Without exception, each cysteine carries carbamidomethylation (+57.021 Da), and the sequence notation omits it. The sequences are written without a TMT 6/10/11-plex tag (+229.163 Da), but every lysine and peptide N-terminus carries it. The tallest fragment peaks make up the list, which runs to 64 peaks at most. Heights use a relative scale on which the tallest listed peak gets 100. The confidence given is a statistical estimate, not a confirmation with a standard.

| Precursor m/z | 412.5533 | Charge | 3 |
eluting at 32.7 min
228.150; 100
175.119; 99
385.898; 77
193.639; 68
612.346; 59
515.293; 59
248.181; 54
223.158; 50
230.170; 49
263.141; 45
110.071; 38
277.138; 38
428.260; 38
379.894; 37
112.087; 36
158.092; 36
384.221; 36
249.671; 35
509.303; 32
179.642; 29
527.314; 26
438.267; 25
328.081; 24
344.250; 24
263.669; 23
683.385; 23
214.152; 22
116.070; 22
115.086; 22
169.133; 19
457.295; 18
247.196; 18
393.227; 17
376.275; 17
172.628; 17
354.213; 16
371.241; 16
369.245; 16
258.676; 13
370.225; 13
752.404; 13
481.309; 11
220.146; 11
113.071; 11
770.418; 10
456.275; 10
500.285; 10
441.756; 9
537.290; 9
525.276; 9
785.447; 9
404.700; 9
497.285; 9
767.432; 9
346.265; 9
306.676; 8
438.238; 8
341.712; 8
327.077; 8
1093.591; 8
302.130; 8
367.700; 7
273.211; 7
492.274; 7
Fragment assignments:
- 112.09: imm. R-NH3
- 158.09: y1-NH3
- 175.12: y1
- 193.64: b1 2+
- 228.15: b2-H3PO4 2+
- 230.17: tag ion
- 263.67: b3-H3PO4 2+
- 277.14: b2 2+
- 306.68: y6 2+
- 354.21: y3-NH3
- 371.24: y3
- 379.89: p-H3PO4 3+
- 384.22: b6-H3PO4 2+
- 404.70: b5 2+
- 428.26: y4
- 438.24: int(PSGPV)
- 497.29: y5-H2O
- 515.29: y5
- 525.28: a2
- 612.35: y6
- 683.39: y7
- 752.40: y8-H3PO4
- 767.43: b6-H3PO4
Candidates: {"RS[Phospho]APSGPVR": 0.99}
Elemental formula: C46[13C]4H88N16[15N]O17P
Theoretical neutral mass: 1234.6386 Da
Mass error: -0.4 ppm
Explained intensity: 49%
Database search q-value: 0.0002
Source protein: RNA-binding motif protein, X chromosome (RBMX, P38159)
Observed mass: 1234.638 Da
Residues the ladder does not order: P7-V8

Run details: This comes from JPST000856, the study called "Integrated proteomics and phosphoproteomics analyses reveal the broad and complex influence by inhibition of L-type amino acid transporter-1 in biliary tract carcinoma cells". Species: Homo sapiens. Sample conditions: strain: HuCCT1; material: biliary tract cancer cells; extract: IMAC phosphopeptide enrichment. The digesting enzyme was trypsin. The data come from Q Exactive.